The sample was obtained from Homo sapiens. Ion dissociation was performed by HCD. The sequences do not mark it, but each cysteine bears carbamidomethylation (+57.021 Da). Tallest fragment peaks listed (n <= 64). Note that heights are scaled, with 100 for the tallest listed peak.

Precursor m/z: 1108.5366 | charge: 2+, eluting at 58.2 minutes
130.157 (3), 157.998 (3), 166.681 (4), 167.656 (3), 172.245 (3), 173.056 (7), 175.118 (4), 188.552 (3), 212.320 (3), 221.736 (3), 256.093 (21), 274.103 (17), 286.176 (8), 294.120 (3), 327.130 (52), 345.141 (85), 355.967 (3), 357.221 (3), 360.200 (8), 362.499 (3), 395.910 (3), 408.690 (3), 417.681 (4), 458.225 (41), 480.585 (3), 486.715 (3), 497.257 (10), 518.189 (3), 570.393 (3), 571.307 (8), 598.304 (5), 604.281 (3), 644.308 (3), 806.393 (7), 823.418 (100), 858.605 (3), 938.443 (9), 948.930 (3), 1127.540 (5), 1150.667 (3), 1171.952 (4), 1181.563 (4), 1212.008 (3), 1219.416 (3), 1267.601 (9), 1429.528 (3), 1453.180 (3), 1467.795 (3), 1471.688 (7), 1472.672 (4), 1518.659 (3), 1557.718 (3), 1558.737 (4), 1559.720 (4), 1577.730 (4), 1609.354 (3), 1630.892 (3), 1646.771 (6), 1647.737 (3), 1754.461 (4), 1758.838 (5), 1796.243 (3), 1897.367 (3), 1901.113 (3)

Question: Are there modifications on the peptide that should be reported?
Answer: Yes, the peptide carries carbamylation on the N-terminus.

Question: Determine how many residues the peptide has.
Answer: 20 residues in total.

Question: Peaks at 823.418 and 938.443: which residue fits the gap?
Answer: Subtraction gives 115.025, which matches the residue mass of aspartate (D) (115.027).

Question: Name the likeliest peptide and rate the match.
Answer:
- [+43.0058]-ETALLSSGFSLEDPQTHANR | 0.99

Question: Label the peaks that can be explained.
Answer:
m/z 175.12: y1+
m/z 360.20: y3+
m/z 497.26: y4+
m/z 598.30: y5+
m/z 823.42: y7+
m/z 938.44: y8+
m/z 1267.60: y11+
m/z 1471.69: y13+
m/z 1758.84: y16+
m/z 173.06: b1+
m/z 274.10: b2+
m/z 345.14: b3+
m/z 458.23: b4+
m/z 571.31: b5+
m/z 806.39: y7-NH3+
m/z 256.09: b2-H2O+
m/z 327.13: b3-H2O+
m/z 286.18: internal TAL

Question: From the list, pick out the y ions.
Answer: y1, y3, y4, y5, y7, y8, y11, y13 and y16.

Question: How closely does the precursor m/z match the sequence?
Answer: From the calculated m/z, 1108.5325, an error of +3.7 ppm follows.

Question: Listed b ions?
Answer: b1, b2, b3, b4 and b5.

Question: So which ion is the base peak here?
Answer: mz=823.418; ion=y7+; description=the last 7 residues (PQTHANR), charge 1+